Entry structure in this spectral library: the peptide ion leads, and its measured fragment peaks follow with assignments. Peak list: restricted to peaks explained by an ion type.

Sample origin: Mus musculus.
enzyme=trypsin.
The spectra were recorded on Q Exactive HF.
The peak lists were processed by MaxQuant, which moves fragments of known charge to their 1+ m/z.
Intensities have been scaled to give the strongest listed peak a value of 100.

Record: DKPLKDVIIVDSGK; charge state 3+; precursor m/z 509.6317
147.113; 22 = y1
187.108; 17 = y2-NH3
204.135; 16 = y2
226.119; 43 = b2-H2O
244.129; 17 = b2
291.166; 49 = y3
328.187; 13 = internal DVI
339.239; 14 = internal KPL
406.193; 44 = y4
454.266; 12 = b4
505.261; 68 = y5
553.334; 8 = internal PLKDV
618.346; 100 = y6
666.419; 15 = internal PLKDVI
731.431; 33 = y7
768.463; 11 = a7
796.458; 18 = b7
881.547; 20 = a8
909.538; 19 = b8
945.528; 23 = y9
1073.623; 29 = y10
1283.757; 51 = y12
Match confidence: 0.99

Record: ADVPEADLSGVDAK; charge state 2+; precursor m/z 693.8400
147.113; 3 = y1
159.076; 1 = a2
187.071; 5 = b2
199.108; 6 = internal PE-CO
201.123; 1 = y2-NH3
218.150; 7 = y2
227.102; 11 = internal PE
258.145; 2 = a3
286.139; 2 = b3
298.140; 2 = internal PEA
333.176; 4 = y3
413.166; 6 = internal PEAD
489.267; 2 = y5
542.274; 1 = y11-H2O^2
576.298; 6 = y6
689.383; 3 = y7
804.409; 5 = y8
875.444; 18 = y9
1004.487; 10 = y10
1101.541; 100 = y11
1200.606; 3 = y12
Match confidence: 0.99

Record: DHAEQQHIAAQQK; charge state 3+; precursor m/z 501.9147
147.113; 13 = y1
225.099; 28 = a2
253.094; 100 = b2
258.145; 15 = y2-NH3
324.132; 17 = b3
453.174; 10 = b4
474.268; 10 = y4
545.305; 78 = y5
581.234; 8 = b5
658.390; 24 = y6
709.293; 30 = b6
818.357; 39 = a7
846.348; 73 = b7
1101.509; 20 = b10
1229.572; 20 = b11
1251.646; 64 = y11
Match confidence: 0.99